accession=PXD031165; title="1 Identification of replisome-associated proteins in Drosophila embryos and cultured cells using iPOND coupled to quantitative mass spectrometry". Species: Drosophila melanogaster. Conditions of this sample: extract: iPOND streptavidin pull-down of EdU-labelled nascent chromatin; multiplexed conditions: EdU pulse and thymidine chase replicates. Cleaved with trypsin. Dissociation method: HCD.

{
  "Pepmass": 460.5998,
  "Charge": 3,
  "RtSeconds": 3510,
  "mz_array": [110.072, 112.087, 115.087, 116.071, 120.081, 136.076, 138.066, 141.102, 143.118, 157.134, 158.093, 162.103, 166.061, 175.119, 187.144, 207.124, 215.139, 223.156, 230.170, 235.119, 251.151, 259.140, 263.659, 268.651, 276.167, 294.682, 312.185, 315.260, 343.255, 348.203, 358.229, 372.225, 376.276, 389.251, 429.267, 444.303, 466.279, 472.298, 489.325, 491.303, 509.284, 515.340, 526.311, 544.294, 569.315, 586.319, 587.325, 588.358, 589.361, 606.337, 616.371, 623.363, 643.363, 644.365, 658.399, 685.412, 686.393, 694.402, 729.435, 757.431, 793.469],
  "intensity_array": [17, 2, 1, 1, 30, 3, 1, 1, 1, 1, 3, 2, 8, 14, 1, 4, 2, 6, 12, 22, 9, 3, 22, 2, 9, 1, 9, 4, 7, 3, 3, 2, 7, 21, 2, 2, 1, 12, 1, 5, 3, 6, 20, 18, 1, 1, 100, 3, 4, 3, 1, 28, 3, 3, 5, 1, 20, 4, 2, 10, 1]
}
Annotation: imm. H 110.072; imm. R-NH3 112.087; y1-NH3+ 158.093; y1+ 175.119; int LT-CO 187.144; int PH-CO 207.124; int LT 215.139; int HL-CO 223.156; intact tag 230.170; int PH 235.119; int HL 251.151; y2-NH3+ 259.140; y4++ 263.659; y2+ 276.167; y5++ 312.185; a1+ 315.260; b1+ 343.255; int PHL 348.203; y3-NH3+ 372.225; y3+ 389.251; a2+ 444.303; b2+ 472.298; y4-NH3+ 509.284; y4+ 526.311; b3-H2O+ 569.315; b3+ 587.325; y5-NH3+ 606.337; y5+ 623.363; a4+ 658.399; b4+ 686.393; y6+ 694.402; a5+ 729.435; b5+ 757.431; y7+ 793.469
Putative peptide: [+229.1629]-LEDVAPHLTR (firm)
Mods: a TMT 6/10/11-plex tag on the N-terminus | Calculated mass: 1378.7772 Da | Precursor mass error: +0.3 ppm | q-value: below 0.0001 | Precursor neutral mass: 1378.778 Da | Residues the ladder does not order: none